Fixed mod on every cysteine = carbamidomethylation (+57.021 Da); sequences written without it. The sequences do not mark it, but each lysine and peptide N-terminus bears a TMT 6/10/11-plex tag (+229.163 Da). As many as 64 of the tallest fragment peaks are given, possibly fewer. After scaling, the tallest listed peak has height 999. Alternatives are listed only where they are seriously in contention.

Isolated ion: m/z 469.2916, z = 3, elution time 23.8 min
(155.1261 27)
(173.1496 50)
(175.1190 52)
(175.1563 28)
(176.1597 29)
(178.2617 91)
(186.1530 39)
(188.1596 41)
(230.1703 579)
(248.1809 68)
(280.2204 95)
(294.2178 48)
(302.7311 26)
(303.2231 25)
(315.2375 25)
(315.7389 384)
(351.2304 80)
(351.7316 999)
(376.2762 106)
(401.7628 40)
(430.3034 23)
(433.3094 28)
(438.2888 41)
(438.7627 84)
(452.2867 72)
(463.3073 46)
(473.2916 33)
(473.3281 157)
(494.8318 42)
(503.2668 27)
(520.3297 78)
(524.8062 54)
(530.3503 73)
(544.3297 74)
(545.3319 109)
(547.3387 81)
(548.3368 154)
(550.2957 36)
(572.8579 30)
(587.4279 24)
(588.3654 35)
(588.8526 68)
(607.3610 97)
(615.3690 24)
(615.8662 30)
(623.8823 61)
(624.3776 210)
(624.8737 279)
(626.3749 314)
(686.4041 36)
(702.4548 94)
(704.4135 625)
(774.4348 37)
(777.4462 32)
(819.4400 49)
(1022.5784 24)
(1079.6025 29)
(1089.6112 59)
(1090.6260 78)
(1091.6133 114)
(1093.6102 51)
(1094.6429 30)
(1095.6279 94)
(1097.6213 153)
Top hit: KDPSGSK - 99%
Modified residues: only the fixed ones | Monoisotopic mass: 1404.8545 Da | Precursor error: -1.1 ppm | Share of listed intensity explained: 41% | Precursor neutral mass: 1404.853 Da | Order taken from the database: none
Ion assignments:
- 351.7316: b2(2+)
- 704.4135: y5
- 230.1703: tag ion
- 376.2762: y1
- 607.3610: y4
- 702.4548: b2
- 520.3297: y3
- 819.4400: y6
- 294.2178: b1(2+)
- 463.3073: y2
- 686.4041: y5-H2O
- 587.4279: b1

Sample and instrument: organism=Cricetulus griseus. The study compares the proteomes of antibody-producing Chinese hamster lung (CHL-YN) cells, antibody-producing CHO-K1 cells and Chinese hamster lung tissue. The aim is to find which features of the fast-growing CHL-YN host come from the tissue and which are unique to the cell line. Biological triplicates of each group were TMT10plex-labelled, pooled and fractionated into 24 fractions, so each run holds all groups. Proteins were proteolysed with trypsin. The measurements used Orbitrap Fusion Lumos as the mass spectrometer and HCD for fragmentation.